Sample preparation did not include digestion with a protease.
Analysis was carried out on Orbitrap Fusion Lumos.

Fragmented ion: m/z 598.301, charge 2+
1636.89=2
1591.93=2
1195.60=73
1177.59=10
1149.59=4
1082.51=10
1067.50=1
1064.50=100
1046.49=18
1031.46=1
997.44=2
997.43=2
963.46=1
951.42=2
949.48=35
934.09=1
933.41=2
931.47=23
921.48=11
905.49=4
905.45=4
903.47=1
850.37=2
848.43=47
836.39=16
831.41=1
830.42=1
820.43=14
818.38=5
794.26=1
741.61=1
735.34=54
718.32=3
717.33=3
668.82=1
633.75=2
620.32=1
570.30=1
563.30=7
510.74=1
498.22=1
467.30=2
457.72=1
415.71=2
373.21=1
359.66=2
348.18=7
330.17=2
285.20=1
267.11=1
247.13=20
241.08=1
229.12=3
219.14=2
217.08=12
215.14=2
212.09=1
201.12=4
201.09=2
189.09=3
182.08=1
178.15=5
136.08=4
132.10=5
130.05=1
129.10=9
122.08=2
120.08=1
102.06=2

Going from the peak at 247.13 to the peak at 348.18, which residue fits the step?
Subtraction gives 101.05, which matches the residue mass of threonine (T) (101.05).

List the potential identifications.
KRYDGDITDL, probability 0.99

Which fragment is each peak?
b9 1064.50, parent 1195.60, b6 735.34, b7 848.43, b8 949.48, b8-H2O 931.47, y2 247.13, b9-H2O 1046.49, a7 820.43, internal TD 217.08, a8 921.48, b4 563.30, y3 348.18, y1 132.10, immonium Y 136.08, y2-H2O 229.12, b6-H2O 717.33, internal TD-CO 189.09, b6-NH3 718.32, y3-H2O 330.17, internal IT 215.14, b6-NH3(2+) 359.66, b7-H2O(2+) 415.71, b7-NH3 831.41, b5 620.32, b7-H2O 830.42, y9 1067.50, b2 285.20